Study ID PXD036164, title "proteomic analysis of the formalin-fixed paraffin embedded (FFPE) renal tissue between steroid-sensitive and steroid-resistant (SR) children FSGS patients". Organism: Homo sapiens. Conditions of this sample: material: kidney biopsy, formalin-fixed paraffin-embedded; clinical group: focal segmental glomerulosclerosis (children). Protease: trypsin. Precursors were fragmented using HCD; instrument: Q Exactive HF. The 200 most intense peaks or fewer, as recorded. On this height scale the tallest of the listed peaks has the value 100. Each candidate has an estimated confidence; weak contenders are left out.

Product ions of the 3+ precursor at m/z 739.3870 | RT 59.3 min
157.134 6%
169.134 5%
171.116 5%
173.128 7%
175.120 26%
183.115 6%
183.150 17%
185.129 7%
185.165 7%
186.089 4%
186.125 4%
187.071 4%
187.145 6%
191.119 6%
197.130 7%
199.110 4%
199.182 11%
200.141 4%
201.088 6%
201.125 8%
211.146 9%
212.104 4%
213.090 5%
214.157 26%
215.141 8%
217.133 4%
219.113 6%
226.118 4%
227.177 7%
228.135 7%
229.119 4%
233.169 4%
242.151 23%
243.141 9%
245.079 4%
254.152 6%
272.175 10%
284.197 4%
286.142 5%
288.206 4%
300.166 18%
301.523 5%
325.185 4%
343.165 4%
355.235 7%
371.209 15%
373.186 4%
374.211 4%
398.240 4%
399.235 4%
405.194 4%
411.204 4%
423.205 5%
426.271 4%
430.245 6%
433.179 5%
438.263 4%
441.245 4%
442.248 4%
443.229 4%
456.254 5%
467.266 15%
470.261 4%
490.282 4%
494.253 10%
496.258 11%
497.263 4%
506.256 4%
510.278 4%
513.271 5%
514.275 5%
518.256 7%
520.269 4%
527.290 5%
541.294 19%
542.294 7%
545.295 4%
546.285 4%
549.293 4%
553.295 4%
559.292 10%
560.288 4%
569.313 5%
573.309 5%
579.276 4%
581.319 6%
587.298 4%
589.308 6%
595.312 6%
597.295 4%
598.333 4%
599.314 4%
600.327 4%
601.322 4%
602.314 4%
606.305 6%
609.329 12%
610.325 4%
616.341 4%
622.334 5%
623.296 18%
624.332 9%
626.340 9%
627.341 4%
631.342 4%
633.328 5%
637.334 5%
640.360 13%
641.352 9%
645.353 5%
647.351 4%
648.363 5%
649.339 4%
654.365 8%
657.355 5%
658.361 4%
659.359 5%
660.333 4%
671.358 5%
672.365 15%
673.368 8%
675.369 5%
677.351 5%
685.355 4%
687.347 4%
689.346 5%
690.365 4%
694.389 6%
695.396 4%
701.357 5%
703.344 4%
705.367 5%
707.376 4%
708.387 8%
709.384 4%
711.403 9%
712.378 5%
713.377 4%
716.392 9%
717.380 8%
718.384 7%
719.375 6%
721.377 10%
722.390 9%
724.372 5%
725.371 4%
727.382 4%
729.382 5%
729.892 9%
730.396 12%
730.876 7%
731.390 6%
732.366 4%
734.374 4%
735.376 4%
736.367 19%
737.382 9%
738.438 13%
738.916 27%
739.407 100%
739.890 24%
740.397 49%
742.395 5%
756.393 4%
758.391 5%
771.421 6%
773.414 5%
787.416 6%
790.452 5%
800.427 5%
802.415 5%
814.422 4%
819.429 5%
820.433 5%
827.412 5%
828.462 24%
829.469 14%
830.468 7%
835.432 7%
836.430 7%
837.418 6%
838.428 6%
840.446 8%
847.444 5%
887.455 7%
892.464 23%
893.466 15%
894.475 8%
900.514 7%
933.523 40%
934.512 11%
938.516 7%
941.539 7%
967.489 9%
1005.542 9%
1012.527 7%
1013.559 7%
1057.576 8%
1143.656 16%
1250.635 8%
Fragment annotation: y1+ = 175.12, y3+ = 423.21, y3++ = 212.10, y6+ = 736.37, y7+ = 835.43, y8+ = 892.46, y9+ = 1005.54, b2+ = 242.15, b3+ = 355.24, b4+ = 426.27, b5+ = 541.29, b6+ = 640.36, b7+ = 711.40, b8+ = 840.45, y3-H2O+ = 405.19, y6-CH4SO+ = 672.37, y8-CH4SO+ = 828.46, y9-CH4SO+ = 941.54, a2+ = 214.16, internal ADV = 286.14, b5+ isotope = 542.29, y6-CH4SO+ isotope = 673.37, y8-CH4SO+ isotope = 829.47, y8-CH4SO+ 2nd isotope = 830.47, y7+ isotope = 836.43, y8+ isotope = 893.47, y8+ 2nd isotope = 894.48
Proposed sequence: [Carbamidomethyl]-ALLADVAENGEALGVLEATM[Oxidation]R
ID confidence: 70%
Lower-ranked matches: something else (confidence 30%)